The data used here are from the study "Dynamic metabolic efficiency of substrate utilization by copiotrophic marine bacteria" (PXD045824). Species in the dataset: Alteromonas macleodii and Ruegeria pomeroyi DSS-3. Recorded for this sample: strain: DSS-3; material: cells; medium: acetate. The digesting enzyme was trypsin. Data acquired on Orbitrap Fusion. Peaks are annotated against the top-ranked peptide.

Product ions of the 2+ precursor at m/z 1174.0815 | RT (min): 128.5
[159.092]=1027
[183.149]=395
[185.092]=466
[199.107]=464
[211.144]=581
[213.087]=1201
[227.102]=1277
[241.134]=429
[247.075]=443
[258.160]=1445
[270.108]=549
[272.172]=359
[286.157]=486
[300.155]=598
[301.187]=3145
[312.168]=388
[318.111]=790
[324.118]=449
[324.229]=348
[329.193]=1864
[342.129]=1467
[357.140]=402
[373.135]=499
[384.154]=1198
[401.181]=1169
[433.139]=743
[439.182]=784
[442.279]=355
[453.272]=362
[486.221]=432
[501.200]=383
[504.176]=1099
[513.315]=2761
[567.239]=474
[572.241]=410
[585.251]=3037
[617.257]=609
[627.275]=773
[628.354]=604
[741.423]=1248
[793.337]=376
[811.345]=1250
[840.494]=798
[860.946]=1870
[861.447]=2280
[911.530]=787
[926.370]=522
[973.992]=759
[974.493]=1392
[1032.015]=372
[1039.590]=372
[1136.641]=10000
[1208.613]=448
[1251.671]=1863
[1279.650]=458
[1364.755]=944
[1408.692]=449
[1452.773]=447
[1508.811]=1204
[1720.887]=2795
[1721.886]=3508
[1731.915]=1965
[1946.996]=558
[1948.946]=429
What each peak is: 272.172 -> y2 +PR; 329.193 -> y3 +G; 442.279 -> y4 +I; 513.315 -> y5 +A; 741.423 -> y7 +LD; 840.494 -> y8 +V; 911.530 -> y9 +A; 1039.590 -> y10 +Q; 1136.641 -> y11 +P; 1251.671 -> y12 +D; 1364.755 -> y13 +L; 1508.811 -> y15 +GS; 1720.887 -> y17 +PD; 860.946 -> y17++; 1946.996 -> y19 +PE; 973.992 -> y19++; 286.157 -> b2 +WV; 401.181 -> b3 +D; 627.275 -> b5 +PE; 312.168 -> y3-NH3; 258.160 -> a2; 185.092 -> DP-CO internal; 199.107 -> PE-CO internal; 213.087 -> DP internal; 227.102 -> PE internal; 270.108 -> PDG internal; 300.155 -> LDA internal; 324.118 -> DPE-H2O internal; 342.129 -> DPE internal; 357.140 -> PDGS internal; 439.182 -> DPEP internal; 585.251 -> PDGSLD internal; 159.092 -> imm(W); 861.447 -> y17++ isotope; 974.493 -> y19++ isotope; 1721.886 -> y17 isotope
Assignment: WVDPEPDGSLDPQAVLDAIGPR (99%)
Mods: none
Matched intensity: 72%
Bond coverage: 15 of 21
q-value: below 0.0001
Likely interfering peptide: ADMDALPIIEATGLDYASTVPGK (2+), giving 301.187 -> y3; 318.111 -> b3; 433.139 -> b4; 504.176 -> b5; 617.257 -> b6; 1208.613 -> y12; 1279.650 -> y13; 1408.692 -> y14; 1731.915 -> y17